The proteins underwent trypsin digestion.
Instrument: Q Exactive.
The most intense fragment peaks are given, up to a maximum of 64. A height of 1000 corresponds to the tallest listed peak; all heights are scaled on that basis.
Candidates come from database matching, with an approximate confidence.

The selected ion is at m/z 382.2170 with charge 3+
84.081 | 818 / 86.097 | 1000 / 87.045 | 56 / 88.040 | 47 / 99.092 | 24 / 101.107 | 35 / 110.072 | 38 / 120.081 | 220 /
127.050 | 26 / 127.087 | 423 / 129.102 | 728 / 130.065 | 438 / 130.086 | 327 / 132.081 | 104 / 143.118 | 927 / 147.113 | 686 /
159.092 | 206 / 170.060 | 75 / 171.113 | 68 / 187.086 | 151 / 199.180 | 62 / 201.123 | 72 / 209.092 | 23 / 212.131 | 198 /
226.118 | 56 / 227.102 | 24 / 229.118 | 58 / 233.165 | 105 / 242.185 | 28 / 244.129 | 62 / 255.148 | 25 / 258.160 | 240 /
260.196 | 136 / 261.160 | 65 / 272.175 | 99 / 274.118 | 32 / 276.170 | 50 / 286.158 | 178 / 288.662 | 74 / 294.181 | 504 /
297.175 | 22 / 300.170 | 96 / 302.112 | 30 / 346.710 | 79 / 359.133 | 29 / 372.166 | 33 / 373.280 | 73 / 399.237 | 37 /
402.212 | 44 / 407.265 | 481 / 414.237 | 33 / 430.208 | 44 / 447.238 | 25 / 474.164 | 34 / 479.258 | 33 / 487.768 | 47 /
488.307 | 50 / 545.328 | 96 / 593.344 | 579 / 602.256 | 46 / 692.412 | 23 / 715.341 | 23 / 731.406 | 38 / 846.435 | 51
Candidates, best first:
- GIKDWGDLIK [99%]
Theoretical neutral mass: 1143.6288 Da
Error: +0.3 ppm
Backbone bonds with an ion: 8 of 9
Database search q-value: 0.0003
Order taken from the database: G1-I2
Assigned peaks: 147.113 y1, 260.196 y2, 373.280 y3, 488.307 y4, 545.328 y5, 731.406 y6, 846.435 y7, 487.768 y8^2, 171.113 b2, 414.237 b4, 129.102 y1-H2O, 130.086 y1-NH3, 242.185 y2-H2O, 479.258 y8-NH3^2, 143.118 a2, 359.133 int DWG, 430.208 int KDW, 474.164 int DWGD, 84.081 immonium K-NH3, 86.097 immonium L/I, 88.040 immonium D, 101.107 immonium K, 159.092 immonium W